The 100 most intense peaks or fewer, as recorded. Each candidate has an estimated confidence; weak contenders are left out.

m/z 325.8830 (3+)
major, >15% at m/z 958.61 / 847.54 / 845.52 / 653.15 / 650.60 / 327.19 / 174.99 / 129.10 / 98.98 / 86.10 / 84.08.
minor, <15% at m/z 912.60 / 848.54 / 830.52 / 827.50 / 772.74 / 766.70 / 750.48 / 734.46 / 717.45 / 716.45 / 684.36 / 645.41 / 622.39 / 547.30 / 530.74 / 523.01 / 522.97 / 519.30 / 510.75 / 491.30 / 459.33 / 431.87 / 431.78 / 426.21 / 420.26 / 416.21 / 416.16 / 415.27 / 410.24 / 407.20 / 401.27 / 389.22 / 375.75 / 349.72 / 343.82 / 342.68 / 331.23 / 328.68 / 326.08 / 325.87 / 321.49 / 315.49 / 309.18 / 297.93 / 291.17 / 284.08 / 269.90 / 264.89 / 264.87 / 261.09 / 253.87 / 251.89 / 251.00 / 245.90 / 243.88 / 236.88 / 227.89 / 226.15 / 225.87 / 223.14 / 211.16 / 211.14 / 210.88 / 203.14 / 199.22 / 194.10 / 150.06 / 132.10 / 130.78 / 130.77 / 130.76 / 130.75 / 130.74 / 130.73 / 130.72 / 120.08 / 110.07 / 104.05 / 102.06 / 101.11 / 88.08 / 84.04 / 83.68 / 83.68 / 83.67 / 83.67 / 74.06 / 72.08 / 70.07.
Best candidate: KPKYKKAL (confidence 99%)
Theoretical neutral mass: 974.6277 Da | Explained intensity: 39% | Cleavages seen: 7 of 7 | Species: Homo sapiens | Measured neutral mass: 974.627 Da
Peak labels:
| m/z | ion |
|---|---|
| 70.07 | P immonium |
| 84.08 | K-NH3 immonium |
| 86.10 | L/I immonium |
| 101.11 | a1 |
| 132.10 | y1 |
| 203.14 | y2 |
| 226.15 | b2 |
| 331.23 | y3 |
| 375.75 | y6²⁺ |
| 389.22 | int(PKY) |
| 420.26 | int(KYK) |
| 459.33 | y4 |
| 491.30 | int(YKKA) |
| 622.39 | y5 |
| 645.41 | b5 |
| 716.45 | int(PKYKKA) |
| 717.45 | int(PKYKKA) isotope |
| 750.48 | y6 |
| 847.54 | y7 |
| 848.54 | y7 isotope |

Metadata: The biological material was derived from Homo sapiens. Recorded for this sample: material: lung tumor tissue; clinical group: non-small cell lung carcinoma; extract: MHC class I immunoprecipitation (W6/32), eluted peptides. The workflow contained no protease digestion step. The mass spectrometer used for acquisition was orbitrap.